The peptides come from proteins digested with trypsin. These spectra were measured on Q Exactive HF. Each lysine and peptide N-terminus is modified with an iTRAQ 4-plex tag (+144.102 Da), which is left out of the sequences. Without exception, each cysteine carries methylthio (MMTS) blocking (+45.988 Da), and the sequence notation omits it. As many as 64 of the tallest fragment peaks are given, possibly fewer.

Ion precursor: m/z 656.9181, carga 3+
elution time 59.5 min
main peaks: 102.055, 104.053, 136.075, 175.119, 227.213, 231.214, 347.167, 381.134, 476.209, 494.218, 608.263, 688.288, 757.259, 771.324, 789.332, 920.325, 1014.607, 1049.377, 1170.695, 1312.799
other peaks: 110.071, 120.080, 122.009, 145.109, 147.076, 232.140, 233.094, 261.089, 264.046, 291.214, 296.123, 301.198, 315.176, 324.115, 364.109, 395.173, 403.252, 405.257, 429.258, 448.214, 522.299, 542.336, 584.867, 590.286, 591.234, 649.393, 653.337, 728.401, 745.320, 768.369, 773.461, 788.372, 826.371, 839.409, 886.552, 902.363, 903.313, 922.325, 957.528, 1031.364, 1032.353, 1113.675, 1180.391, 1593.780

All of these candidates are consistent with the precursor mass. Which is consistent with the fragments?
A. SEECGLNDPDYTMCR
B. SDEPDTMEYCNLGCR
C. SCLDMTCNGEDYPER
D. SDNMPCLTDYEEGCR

Answer: B (SDEPDTMEYCNLGCR).

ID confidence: 99%
Marked peaks: 102.055 is E immonium, 104.053 is M immonium, 136.075 is Y immonium, 145.109 is cleaved tag, 175.119 is y1, 232.140 is b1, 233.094 is int(TM), 261.089 is int(ME), 264.046 is int(CN), 296.123 is y5-NH3++, 324.115 is y2, 347.167 is b2, 364.109 is y3-NH3, 381.134 is y3, 448.214 is a3, 476.209 is b3, 494.218 is y4, 591.234 is y5-NH3, 608.263 is y5, 688.288 is b5, 757.259 is y6, 771.324 is b6-H2O, 789.332 is b6, 902.363 is b7-H2O, 920.325 is y7, 1031.364 is y8-H2O, 1180.391 is y9